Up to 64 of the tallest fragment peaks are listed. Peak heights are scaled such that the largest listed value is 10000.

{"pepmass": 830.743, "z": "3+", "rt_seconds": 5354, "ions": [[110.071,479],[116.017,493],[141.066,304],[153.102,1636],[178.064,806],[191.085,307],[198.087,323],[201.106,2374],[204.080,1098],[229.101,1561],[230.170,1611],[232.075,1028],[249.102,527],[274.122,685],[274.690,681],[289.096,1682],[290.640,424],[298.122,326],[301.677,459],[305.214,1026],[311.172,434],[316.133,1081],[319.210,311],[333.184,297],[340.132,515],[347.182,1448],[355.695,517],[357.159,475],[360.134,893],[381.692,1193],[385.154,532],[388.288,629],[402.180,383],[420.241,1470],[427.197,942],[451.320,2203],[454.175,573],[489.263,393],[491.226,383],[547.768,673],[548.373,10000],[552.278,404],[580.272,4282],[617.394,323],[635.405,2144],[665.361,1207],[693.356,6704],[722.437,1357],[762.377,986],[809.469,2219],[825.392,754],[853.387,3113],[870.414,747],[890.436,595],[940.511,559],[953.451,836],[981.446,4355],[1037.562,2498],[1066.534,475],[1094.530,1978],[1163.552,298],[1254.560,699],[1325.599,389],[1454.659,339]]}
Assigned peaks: 451.320 = y1 | 548.373 = y2 | 274.690 = y2^2+ | 635.405 = y3 | 722.437 = y4 | 809.469 = y5 | 940.511 = y6 | 1037.562 = y7 | 420.241 = b1 | 580.272 = b2 | 693.356 = b3 | 853.387 = b4 | 981.446 = b5 | 1094.530 = b6 | 1254.560 = b7 | 1325.599 = b8 | 617.394 = y3-H2O | 890.436 = y13-H2O^2+ | 552.278 = a2 | 665.361 = a3 | 825.392 = a4 | 953.451 = a5 | 1066.534 = a6 | 201.106 = int. PM-CO | 204.080 = int. C[Carbamidomethyl]A-CO | 229.101 = int. PM | 232.075 = int. C[Carbamidomethyl]A | 274.122 = int. C[Carbamidomethyl]L | 289.096 = int. C[Carbamidomethyl]Q | 298.122 = int. PMS-H2O | 316.133 = int. PMS | 357.159 = int. QPM | 360.134 = int. C[Carbamidomethyl]AQ | 402.180 = int. LC[Carbamidomethyl]Q | 305.214 = whole tag
Peptide matches:
#1 [TMTpro]-DC[Carbamidomethyl]LC[Carbamidomethyl]QLC[Carbamidomethyl]AQPMSSSPK[TMTpro]: 0.99
PTMs: a TMTpro tag on the N-terminus, carbamidomethylation on C2, carbamidomethylation on C4, carbamidomethylation on C7 and a TMTpro tag on K16 | Formula: C90[13C]14H174N24[15N]4O33S4 | Calculated monoisotopic mass: 2489.2032 Da | Explained intensity: 77% | Bonds covered: 15 of 15 | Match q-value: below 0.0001 | Protein match: Actin-binding LIM protein 1 (ABLIM1, O14639) | Protein's organism: Homo sapiens | Observed mass: 2489.207 Da | Residues the ladder does not order: none

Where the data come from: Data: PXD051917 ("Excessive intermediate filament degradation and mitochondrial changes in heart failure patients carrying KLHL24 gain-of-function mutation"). Origin (species): Homo sapiens. The enzyme used for digestion was trypsin. The instrument in this experiment was Orbitrap Exploris 480; ions were fragmented by HCD.